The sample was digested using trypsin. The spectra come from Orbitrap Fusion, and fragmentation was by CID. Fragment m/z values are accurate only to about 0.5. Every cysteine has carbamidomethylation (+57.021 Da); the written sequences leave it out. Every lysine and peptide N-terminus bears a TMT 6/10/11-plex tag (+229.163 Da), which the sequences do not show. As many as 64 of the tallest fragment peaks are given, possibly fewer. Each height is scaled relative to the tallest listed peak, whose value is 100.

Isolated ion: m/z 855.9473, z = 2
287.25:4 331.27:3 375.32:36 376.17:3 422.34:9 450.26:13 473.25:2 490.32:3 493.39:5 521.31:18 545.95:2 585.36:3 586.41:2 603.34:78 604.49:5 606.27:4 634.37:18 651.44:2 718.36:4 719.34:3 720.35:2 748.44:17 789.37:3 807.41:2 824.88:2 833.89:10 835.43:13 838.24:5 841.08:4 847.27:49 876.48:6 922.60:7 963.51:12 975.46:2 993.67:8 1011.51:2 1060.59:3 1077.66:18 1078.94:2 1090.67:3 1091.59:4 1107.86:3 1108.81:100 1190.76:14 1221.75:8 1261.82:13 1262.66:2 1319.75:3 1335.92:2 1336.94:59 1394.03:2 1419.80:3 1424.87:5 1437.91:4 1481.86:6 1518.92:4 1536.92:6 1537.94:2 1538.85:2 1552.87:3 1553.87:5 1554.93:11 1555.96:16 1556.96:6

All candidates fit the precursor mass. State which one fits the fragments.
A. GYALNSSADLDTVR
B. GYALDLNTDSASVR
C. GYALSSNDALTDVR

A, sequence GYALNSSADLDTVR.

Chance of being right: 99%
Explained peaks:
1108.81 → b9
603.34 → y5
1336.94 → b11
847.27 → parent-H2O 2+
375.32 → y3
521.31 → b3
1077.66 → y10
634.37 → b4
748.44 → b5
1190.76 → y11
450.26 → b2
835.43 → b6
1261.82 → y12
963.51 → y9
422.34 → a2
1221.75 → b10
993.67 → b8
922.60 → b7
876.48 → y8
1536.92 → b13
1424.87 → y13
604.49 → y5 isotope
493.39 → a3
1091.59 → b9-NH3
1437.91 → b12
287.25 → b1
718.36 → y6
1518.92 → b13-H2O
1060.59 → y10-NH3
376.17 → y3 isotope
789.37 → y7
1090.67 → b9-H2O
585.36 → y5-H2O
1319.75 → b11-NH3
1419.80 → b12-H2O
490.32 → y4
807.41 → a6
1537.94 → b13 isotope
1262.66 → y12 isotope